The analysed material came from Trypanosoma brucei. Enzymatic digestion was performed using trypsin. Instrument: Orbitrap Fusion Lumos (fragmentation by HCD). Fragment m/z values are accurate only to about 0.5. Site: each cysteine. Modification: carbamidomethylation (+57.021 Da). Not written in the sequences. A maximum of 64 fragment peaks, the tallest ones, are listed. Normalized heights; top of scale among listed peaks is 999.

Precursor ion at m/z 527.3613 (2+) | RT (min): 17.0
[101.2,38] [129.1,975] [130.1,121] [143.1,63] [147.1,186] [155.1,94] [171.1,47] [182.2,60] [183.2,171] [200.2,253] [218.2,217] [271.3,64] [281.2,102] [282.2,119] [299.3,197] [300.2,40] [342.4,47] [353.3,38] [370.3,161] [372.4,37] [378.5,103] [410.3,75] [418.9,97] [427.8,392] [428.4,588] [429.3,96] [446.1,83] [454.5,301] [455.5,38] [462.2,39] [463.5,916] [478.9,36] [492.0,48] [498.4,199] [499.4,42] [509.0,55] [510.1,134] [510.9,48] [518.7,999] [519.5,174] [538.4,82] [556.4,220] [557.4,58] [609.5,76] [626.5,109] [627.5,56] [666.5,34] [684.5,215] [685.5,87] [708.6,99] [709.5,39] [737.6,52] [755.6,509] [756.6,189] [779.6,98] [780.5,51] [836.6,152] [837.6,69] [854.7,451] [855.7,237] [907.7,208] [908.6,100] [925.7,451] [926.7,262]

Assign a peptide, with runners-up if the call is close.
  KAVAKKPLAK | very strong, 99%

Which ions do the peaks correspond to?
a1: 101.2
y1-H2O: 129.1
y1: 147.1
b2-H2O: 182.2
b2-NH3: 183.2
b2: 200.2
y2: 218.2
a3: 271.3
b3-H2O: 281.2
b3-NH3: 282.2
b3: 299.3
a4: 342.4
b4-NH3: 353.3
b4: 370.3
y7^2+: 378.5
y4-H2O: 410.3
y8^2+: 427.8
y4: 428.4
y4 isotope: 429.3
b9^2+: 454.5
y9^2+: 463.5
b5: 498.4
b5 isotope: 499.4
parent-H2O^2+: 518.7
y5-H2O: 538.4
y5: 556.4
y5 isotope: 557.4
b6-NH3: 609.5
b6: 626.5
b6 isotope: 627.5
y6-H2O: 666.5
y6: 684.5
y6 isotope: 685.5
y7-H2O: 737.6
y7: 755.6
y7 isotope: 756.6
b8: 836.6
y8: 854.7
y8 isotope: 855.7
b9: 907.7
y9: 925.7
y9 isotope: 926.7

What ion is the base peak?
That's parent-H2O^2+ at m/z 518.7, in other words the whole peptide after loss of water.

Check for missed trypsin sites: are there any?
2: after K1 and K5.

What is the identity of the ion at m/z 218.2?
The ion y2 gives the peak at m/z 218.2; it corresponds to the last 2 residues (AK), charge 1+.